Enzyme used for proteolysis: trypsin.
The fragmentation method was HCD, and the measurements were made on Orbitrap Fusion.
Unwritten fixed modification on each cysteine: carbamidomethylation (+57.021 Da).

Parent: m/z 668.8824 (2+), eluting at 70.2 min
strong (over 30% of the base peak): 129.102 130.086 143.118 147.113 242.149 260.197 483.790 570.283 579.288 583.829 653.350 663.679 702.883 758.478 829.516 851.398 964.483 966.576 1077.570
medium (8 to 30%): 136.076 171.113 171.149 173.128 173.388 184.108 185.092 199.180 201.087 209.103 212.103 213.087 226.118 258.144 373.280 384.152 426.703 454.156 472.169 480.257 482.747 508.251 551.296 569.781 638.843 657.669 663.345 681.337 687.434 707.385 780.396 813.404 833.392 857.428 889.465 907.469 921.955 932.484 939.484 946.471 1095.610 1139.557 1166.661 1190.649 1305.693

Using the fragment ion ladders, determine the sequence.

The precursor appears at m/z 668.8824 with charge 2+; its neutral mass is 1335.750 Da.

Starting from water plus a proton (19.018), the y series reads from the C-terminus:
y1 147.113: +128.095 = K
y2 260.197: +113.084 = L/I
y3 373.280: +113.083 = L/I
y? 687.434: +314.154 = a gap consistent with Q + W
y? 758.478: +71.044 = A
y? 829.516: +71.038 = A
y? 966.576: +137.060 = H
y? 1095.610: +129.034 = E
y? 1166.661: +71.051 = A
From the last y ion up to MH+: 170.10 = a gap consistent with A + V, or G + L/I

b ladder from the N-terminus, baseline proton = 1.007:
b2 171.113: +170.106 = a gap consistent with A + V, or G + L/I
b3 242.149: +71.036 = A
b5 508.251: +266.102 = a gap consistent with E + H
b6 579.288: +71.037 = A
b? 851.398: +272.110 = unidentified residues
b? 964.483: +113.085 = L/I
b? 1077.570: +113.087 = L/I
b? 1190.649: +113.079 = L/I
The last b ion falls 128.10 short of MH+ minus water, which corresponds to K

From b 851.398, y 687.434 and the neutral mass: 201.07 = a gap consistent with N + S

From these steps alone: {170.106}AEHAA{201.07}LLLK. Any L could be I.

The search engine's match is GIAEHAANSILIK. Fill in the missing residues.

170.106 = GI (calculated 170.106)
201.07 = NS (calculated 201.075)
Its calculated mass is 1335.751 Da, and the precursor gives 1335.750.

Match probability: 0.99
Annotation: y1-18 at 129.102, y1-17 at 130.086, a2 at 143.118, y1 at 147.113, b2 at 171.113, AE internal at 201.087, HA internal at 209.103, b3 at 242.149, y2 at 260.197, y3 at 373.280, a5 at 480.257, b10^2 at 482.747, y9^2 at 483.790, b5 at 508.251, a6 at 551.296, b6 at 579.288, y11^2 at 583.829, y6 at 687.434, y7 at 758.478, y8 at 829.516, b9-18 at 833.392, b9 at 851.398, b10-18 at 946.471, b10 at 964.483, y9 at 966.576, b11 at 1077.570, y10 at 1095.610, y11 at 1166.661, b12 at 1190.649